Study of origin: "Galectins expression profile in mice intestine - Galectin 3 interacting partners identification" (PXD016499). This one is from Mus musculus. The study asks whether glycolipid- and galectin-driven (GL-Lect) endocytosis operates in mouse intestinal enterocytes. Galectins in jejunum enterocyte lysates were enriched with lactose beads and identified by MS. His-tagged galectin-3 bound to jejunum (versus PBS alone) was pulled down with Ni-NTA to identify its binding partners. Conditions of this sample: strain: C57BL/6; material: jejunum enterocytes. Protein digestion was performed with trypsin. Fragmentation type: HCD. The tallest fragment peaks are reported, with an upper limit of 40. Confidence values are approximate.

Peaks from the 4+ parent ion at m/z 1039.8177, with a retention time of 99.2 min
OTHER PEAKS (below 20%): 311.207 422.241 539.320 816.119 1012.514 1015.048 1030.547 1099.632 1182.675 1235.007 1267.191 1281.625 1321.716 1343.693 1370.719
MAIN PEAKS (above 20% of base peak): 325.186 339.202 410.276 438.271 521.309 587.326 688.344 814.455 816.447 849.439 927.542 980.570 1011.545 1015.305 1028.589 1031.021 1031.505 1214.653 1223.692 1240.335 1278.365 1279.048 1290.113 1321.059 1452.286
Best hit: VPQLPGFSWIKPC(cam)LSPPNIVYIGLRDVEPPEHFILK (0.60) / something unlisted (0.40)
Identified fragments: 325.186 = b3; 339.202 = int PQL; 410.276 = a4; 422.241 = int PPNI; 438.271 = b4; 521.309 = int PPNIV; 688.344 = int PGFSWI; 816.119 = y21^3; 816.447 = y14-18^2; 980.570 = y8; 1012.514 = b9; 1015.048 = y35^4; 1015.305 = y35^4 iso1; 1214.653 = y21-18^2; 1223.692 = y21^2; 1240.335 = y32^3; 1267.191 = y22^2; 1452.286 = y25^2
Likely also present: TVPAAVPGIC(cam)FLSGGMSEEDATLNLNAINR [z=3] - 539.320 = b6; 587.326 = y5; 814.455 = y7; 927.542 = y8; 1028.589 = y9; 1343.693 = y12; 1370.719 = b14